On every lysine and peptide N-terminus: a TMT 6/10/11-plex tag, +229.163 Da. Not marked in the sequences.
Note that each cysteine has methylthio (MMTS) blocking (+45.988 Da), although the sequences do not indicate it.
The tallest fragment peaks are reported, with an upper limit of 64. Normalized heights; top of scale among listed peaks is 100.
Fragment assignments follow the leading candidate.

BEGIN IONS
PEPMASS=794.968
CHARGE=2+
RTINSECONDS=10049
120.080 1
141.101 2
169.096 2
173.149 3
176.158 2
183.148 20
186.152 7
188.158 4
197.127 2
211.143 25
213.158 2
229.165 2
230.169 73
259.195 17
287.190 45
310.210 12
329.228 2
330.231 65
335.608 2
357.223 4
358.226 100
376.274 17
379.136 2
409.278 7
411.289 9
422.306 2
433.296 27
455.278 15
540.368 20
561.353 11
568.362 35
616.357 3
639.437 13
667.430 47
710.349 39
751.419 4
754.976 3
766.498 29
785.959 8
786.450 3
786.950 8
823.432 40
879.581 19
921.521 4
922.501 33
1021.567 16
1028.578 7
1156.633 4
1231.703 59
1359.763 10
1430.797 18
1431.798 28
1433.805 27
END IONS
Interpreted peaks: y1+ at 376.27 | y2+ at 433.30 | y3+ at 561.35 | y4+ at 710.35 | y5+ at 823.43 | y6+ at 922.50 | y7+ at 1021.57 | y9+ at 1231.70 | y9++ at 616.36 | b1+ at 287.19 | b2+ at 358.23 | b3+ at 455.28 | b4+ at 568.36 | b5+ at 667.43 | b6+ at 766.50 | b7+ at 879.58 | b8+ at 1028.58 | b9+ at 1156.63 | a1+ at 259.20 | a2+ at 330.23 | a4+ at 540.37 | a5+ at 639.44 | parent-H2O++ at 785.96 | parent-NH3++ at 786.45 | internal AP-CO at 141.10 | internal AP at 169.10 | internal PL-CO at 183.15 | internal PL at 211.14 | internal LV at 213.16 | internal PLV at 310.21 | internal PLVV at 409.28 | tag ion at 230.17
What it could be:
1. GAPLVVICQGK: 99%
Modified residues: only the fixed ones | Molecular formula: C65[13C]8H127N15[15N]2O17S2 | Calculated monoisotopic mass: 1587.9246 Da | Share of listed intensity explained: 85% | Bond coverage: 10 of 10 | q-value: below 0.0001

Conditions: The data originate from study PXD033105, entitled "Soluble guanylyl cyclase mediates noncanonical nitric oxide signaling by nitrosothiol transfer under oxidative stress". The study covers Mus musculus and Rattus norvegicus. Proteins were digested with trypsin. Acquisition instrument: Q Exactive HF.